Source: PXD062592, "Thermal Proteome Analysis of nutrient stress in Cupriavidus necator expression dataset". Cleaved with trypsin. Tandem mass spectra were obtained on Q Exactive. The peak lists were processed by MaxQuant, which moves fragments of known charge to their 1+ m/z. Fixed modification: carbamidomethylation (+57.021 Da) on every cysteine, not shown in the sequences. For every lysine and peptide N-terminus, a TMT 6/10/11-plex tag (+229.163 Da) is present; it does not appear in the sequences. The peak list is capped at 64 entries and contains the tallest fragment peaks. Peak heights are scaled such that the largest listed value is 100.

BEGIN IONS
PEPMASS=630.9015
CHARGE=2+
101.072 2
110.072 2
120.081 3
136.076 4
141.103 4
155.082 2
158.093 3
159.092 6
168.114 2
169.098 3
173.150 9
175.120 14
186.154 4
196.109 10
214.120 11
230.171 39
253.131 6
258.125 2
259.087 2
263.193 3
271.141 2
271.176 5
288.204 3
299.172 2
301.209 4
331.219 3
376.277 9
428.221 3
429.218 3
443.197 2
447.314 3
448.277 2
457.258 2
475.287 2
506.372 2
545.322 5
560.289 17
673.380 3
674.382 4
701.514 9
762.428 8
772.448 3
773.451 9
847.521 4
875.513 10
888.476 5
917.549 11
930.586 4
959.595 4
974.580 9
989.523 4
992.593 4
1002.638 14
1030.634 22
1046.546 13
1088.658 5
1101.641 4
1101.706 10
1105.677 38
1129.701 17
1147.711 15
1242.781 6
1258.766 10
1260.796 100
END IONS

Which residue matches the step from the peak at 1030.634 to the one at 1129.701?
The spacing comes out at 99.067. That corresponds to valine (V), residue mass 99.068.

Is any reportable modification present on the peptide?
The answer is no.

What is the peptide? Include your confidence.
TNDKLVL
Confidence: 95%

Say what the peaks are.
230.171,intact tag
331.219,b1
560.289,b3
701.514,y4
917.549,b4
930.586,y6
1002.638,a5
1030.634,b5
1101.706,a6
1129.701,b6
1260.796,prec

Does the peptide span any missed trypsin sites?
1, after K4.

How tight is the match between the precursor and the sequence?
The calculated m/z is 630.9000, so the error is +2.3 ppm.